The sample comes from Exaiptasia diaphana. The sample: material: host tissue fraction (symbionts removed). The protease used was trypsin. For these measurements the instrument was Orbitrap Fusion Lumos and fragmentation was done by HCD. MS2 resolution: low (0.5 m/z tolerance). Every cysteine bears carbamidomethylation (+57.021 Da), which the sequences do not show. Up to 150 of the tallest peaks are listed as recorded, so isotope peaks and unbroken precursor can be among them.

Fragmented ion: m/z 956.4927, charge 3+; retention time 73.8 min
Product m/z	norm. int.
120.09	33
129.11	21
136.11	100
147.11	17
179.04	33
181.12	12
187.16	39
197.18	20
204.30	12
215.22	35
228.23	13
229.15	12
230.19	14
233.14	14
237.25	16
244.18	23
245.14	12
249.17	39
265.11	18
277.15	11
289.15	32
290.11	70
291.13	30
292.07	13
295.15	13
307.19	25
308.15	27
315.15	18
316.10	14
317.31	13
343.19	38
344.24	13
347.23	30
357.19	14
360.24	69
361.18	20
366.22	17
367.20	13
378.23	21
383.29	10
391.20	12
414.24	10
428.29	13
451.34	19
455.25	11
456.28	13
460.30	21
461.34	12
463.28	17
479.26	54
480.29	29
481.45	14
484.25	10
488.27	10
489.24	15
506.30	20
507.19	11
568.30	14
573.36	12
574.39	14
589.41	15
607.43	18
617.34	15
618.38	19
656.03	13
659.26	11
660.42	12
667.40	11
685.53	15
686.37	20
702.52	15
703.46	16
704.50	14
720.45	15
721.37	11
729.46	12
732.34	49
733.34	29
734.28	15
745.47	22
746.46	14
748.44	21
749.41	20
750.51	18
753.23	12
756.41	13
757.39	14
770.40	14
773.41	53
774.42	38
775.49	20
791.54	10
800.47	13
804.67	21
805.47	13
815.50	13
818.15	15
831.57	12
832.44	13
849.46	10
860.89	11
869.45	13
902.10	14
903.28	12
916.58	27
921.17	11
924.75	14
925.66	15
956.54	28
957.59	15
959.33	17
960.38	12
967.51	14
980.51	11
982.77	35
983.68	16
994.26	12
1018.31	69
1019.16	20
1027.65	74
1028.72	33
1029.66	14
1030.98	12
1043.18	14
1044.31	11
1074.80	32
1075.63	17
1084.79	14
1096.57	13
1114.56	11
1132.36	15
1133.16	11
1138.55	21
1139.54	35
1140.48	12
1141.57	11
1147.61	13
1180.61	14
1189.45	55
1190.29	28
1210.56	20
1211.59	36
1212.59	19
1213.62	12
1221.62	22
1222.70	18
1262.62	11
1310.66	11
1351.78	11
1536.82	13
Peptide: unidentified
Precursor neutral mass: 2866.456 Da